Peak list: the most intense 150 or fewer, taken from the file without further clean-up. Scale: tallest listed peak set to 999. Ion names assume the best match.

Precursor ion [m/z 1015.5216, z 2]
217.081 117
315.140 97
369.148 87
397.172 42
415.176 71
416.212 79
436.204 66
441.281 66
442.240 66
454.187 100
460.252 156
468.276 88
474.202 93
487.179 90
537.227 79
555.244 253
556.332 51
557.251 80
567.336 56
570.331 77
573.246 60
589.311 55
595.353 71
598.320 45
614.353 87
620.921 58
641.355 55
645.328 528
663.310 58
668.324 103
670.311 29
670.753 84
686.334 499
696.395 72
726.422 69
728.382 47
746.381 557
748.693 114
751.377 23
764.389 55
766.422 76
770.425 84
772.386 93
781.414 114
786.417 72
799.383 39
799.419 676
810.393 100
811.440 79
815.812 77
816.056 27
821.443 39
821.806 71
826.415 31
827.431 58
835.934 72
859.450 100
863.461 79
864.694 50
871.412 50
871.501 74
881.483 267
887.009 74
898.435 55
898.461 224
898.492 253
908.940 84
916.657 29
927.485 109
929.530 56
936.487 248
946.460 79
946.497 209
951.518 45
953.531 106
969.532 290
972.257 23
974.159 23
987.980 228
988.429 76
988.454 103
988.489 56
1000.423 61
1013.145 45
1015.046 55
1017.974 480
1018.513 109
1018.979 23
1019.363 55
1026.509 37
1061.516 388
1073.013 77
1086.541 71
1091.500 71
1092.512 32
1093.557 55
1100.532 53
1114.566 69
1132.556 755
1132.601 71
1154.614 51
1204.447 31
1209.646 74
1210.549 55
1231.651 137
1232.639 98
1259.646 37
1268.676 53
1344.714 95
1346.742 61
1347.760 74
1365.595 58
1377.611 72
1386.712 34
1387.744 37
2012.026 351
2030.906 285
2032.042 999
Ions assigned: 217.081 [int. SE] | 442.240 [y4-H2O] | 454.187 [b5-H2O] | 460.252 [y4] | 555.244 [b6-H2O] | 573.246 [b6] | 645.328 [y6] | 668.324 [b7-H2O] | 686.334 [b7] | 728.382 [y7-H2O] | 746.381 [y7] | 781.414 [b8-H2O] | 799.419 [b8] | 835.934 [y16-NH3++] | 859.450 [y8] | 898.492 [b9] | 927.485 [y18-H2O++] | 936.487 [y18++] | 946.497 [y9] | 951.518 [b10-H2O] | 969.532 [b10] | 1061.516 [y10] | 1114.566 [y11-H2O] | 1132.556 [y11] | 1231.651 [y12] | 1344.714 [y13]
Assignment: ASPSETILVADSLTGQDAVR (confident, 99%)
Molecular formula: C85H144N24O33 | Precursor mass error: -2.0 ppm | Share of listed intensity explained: 42% | Bond coverage: 11 of 19 | Protein match: Signal recognition particle protein (srp, A0A0H3CCF4) | Residues: 213-232 | Residues whose order the peaks leave open: A1-S2, P3-T6, G15-Q16, D17-R20

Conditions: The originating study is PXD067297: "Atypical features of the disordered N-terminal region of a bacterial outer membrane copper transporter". The sample was sourced from Caulobacter vibrioides NA1000. The sample: strain: NA1000; medium: PYE. Enzyme: trypsin. Mass spectrometer: timsTOF Pro.